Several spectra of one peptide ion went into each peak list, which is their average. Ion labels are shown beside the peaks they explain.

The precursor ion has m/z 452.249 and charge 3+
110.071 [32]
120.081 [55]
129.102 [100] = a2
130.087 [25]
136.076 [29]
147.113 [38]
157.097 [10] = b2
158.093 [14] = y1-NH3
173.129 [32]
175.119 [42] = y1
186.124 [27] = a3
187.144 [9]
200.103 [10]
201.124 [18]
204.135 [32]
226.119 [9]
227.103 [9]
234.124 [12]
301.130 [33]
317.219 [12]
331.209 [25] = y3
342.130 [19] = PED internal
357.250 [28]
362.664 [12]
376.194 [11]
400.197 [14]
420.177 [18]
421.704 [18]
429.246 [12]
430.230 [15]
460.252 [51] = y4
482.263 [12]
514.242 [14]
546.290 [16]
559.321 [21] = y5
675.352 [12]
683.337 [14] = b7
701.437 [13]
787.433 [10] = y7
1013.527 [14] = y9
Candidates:
1. GVGKPEDLVEGVR - 0.99
Mods: none | Chemical formula: C58H99N17O20 | Backbone bonds with an ion: 8 of 12 | From protein: Queuine tRNA-ribosyltransferase (tgt, P0A847) | Protein positions: 245-257

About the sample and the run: Sampled organism(s): Escherichia coli. These are HCD spectra.